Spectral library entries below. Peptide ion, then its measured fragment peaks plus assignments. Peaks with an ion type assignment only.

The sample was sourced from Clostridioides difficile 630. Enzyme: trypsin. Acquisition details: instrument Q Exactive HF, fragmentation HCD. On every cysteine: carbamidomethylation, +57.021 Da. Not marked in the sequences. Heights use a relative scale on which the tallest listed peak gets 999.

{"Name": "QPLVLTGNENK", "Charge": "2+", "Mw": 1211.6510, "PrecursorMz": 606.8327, "x": [101.071, 102.055, 129.102, 130.086, 147.113, 183.149, 185.165, 198.124, 208.108, 209.092, 211.144, 213.161, 215.139, 226.119, 244.130, 261.157, 321.193, 322.181, 372.185, 390.200, 420.262, 421.246, 504.242, 533.347, 561.263, 597.828, 634.393, 644.297, 645.285, 662.312, 691.413, 757.387, 758.375, 775.395, 805.458, 874.464, 934.506, 987.545, 1048.548], "RelativeIntensity": [129, 113, 791, 199, 311, 103, 477, 38, 406, 150, 36, 43, 41, 168, 118, 325, 49, 133, 42, 37, 144, 267, 42, 99, 311, 638, 33, 36, 98, 628, 44, 94, 120, 999, 142, 188, 233, 235, 99], "label": ["a1", "imm. E", "y1-H2O", "y1-NH3", "y1", "internal PL-CO", "internal LV-CO", "a2", "b2-H2O", "b2-NH3", "internal PL", "internal LV", "internal LT", "b2", "y2-NH3", "y2", "b3-H2O", "b3-NH3", "y3-H2O", "y3", "b4-H2O", "b4-NH3", "y4", "b5-H2O", "y5", "parent-H2O^2", "b6-H2O", "y6-H2O", "y6-NH3", "y6", "b7-H2O", "y7-H2O", "y7-NH3", "y7", "b8-H2O", "y8", "b9-H2O", "y9", "b10-H2O"]}
Estimated confidence: 99%